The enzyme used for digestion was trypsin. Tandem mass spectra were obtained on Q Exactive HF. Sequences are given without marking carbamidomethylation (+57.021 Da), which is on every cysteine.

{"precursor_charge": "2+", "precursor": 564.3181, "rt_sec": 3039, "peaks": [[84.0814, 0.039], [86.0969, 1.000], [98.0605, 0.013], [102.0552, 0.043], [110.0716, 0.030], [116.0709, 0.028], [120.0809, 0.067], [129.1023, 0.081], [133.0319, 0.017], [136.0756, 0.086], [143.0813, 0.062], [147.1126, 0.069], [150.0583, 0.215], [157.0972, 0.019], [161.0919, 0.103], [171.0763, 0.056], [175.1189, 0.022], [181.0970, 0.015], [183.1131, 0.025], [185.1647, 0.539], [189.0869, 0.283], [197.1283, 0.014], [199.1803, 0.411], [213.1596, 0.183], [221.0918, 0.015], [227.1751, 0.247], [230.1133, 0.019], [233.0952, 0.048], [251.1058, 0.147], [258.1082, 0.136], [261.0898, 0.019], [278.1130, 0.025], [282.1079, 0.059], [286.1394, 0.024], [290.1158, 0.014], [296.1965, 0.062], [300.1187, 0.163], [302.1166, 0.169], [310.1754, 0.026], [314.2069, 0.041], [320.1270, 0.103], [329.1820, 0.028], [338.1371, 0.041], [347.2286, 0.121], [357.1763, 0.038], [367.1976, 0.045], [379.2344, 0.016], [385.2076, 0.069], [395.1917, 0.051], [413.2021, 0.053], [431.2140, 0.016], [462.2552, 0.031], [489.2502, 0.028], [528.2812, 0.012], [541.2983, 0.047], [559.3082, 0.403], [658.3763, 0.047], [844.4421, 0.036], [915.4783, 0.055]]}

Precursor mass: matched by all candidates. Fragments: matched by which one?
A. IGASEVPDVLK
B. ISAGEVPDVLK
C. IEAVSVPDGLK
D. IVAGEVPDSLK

D
Series b and y, matched ions: 2 for A, 2 for B, 1 for C and 8 for D.

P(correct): 99%
Ion assignments: 84.08 (imm K-NH3) | 86.10 (imm L/I) | 102.06 (imm E) | 129.10 (y(1)-H2O+) | 147.11 (y(1)+) | 185.16 (a(2)+) | 197.13 (int. VP) | 213.16 (b(2)+) | 258.11 (int. AGE) | 282.11 (int. PDS-H2O) | 286.14 (int. GEV) | 300.12 (int. PDS) | 347.23 (y(3)+) | 357.18 (int. VAGE) | 385.21 (y(7)-H2O++) | 413.20 (int. PDSL) | 462.26 (y(4)+) | 541.30 (y(5)-H2O+) | 559.31 (y(5)+) | 658.38 (y(6)+) | 844.44 (y(8)+) | 915.48 (y(9)+)